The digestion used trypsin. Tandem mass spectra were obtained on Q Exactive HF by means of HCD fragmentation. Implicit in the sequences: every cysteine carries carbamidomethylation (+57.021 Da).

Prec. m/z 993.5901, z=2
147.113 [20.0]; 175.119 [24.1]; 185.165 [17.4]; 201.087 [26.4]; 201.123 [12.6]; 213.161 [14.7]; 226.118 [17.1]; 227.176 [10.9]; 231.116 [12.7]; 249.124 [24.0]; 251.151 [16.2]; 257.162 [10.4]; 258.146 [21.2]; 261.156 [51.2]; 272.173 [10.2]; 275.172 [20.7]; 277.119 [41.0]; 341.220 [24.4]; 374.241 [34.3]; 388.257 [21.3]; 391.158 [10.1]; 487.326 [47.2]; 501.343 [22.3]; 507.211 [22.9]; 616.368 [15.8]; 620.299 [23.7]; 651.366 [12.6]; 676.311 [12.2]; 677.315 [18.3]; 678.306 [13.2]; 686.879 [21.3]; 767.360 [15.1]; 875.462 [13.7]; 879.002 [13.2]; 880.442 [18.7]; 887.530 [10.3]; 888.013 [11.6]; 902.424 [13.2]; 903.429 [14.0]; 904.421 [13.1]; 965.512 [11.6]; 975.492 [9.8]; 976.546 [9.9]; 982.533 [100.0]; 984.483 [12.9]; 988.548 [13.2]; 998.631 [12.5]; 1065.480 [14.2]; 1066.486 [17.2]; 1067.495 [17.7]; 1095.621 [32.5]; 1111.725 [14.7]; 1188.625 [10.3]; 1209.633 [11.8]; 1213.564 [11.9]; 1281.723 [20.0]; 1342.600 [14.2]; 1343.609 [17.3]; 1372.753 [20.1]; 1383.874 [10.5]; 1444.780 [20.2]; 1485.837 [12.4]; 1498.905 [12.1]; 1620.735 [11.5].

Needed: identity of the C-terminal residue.
Lysine, written K.

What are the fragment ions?
147.113 [y1], 185.165 [a2], 213.161 [b2], 257.162 [y2-18], 258.146 [y2-17], 275.172 [y2], 341.220 [b3], 388.257 [y3], 501.343 [y4], 651.366 [b12^2+], 686.879 [b13^2+], 875.462 [b8], 879.002 [y16-17^2+], 988.548 [b9], 998.631 [y9], 1111.725 [y10], 1188.625 [b11], 1372.753 [b13], 1383.874 [y13], 1485.837 [b14], 1498.905 [y14]

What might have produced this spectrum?
LVQFDSGKLEALAILLQK (confidence 99%)